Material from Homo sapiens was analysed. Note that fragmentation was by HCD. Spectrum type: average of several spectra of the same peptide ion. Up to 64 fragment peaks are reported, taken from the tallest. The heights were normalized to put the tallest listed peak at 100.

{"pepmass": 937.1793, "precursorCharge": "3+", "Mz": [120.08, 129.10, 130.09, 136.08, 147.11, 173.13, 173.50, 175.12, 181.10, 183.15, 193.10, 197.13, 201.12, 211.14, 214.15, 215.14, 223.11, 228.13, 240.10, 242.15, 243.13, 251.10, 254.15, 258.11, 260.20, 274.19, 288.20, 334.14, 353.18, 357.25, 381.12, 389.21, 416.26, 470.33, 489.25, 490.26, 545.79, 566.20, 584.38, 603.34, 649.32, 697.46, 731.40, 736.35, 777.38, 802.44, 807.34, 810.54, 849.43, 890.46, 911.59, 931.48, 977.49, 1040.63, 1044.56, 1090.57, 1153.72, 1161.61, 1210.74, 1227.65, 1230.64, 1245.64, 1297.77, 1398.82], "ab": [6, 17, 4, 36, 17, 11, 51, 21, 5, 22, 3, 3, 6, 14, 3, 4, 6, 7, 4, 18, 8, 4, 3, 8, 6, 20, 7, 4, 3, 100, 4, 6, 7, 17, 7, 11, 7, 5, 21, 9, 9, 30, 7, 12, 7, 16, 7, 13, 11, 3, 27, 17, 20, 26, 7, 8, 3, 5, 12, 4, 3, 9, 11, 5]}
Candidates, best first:
* SIKDYELQLASYTSGLETLLNIPIK (0.99)
Mods: none
Chemical formula: C128H209N29O41
Calculated monoisotopic mass: 2808.5161 Da
Matched intensity: 67%
Bond coverage: 19 of 24
From protein: Desmoplakin (DSP, P15924)
Protein positions: 957-981
Residues whose order the peaks leave open: S1-I2, K3-E6, S11-Y12
Assignments:
129.10,y1-H2O
130.09,y1-NH3
136.08,Y immonium
147.11,y1
173.13,a2
183.15,int. IP-CO
197.13,int. TL-H2O
201.12,b2
211.14,int. IP
214.15,int. LQ-CO
215.14,int. TL
223.11,int. SY-CO
228.13,int. LN
242.15,int. LQ
243.13,int. EL
251.10,int. SY
260.20,y2
357.25,y3
470.33,y4
489.25,b8 2+
545.79,b9 2+
584.38,y5
697.46,y6
736.35,b6
810.54,y7
849.43,b7
911.59,y8
977.49,b8
1040.63,y9
1090.57,b9
1153.72,y10
1161.61,b10
1210.74,y11
1230.64,b11-H2O
1297.77,y12
1398.82,y13